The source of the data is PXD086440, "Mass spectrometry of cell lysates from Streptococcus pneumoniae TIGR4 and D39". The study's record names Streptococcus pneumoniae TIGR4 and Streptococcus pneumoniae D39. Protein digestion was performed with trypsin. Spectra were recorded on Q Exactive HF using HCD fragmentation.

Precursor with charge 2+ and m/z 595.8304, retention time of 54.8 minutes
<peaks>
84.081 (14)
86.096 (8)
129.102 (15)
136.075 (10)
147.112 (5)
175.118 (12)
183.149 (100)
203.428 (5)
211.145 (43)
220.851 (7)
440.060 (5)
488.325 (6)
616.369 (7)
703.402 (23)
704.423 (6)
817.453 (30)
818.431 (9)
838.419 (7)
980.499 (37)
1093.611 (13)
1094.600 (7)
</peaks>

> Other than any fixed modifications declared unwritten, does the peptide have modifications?
No modification to report.

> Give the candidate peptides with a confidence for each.
PLYNSQLVTR (99%)

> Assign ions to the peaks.
86.096 = immonium L/I, 136.075 = immonium Y, 175.118 = y1+, 183.149 = a2+, 211.145 = b2+, 488.325 = y4+, 616.369 = y5+, 703.402 = y6+, 817.453 = y7+, 980.499 = y8+, 1093.611 = y9+

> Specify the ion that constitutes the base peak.
m/z 183.149, ion a2+, the first 2 residues (PL), charge 1+, minus CO.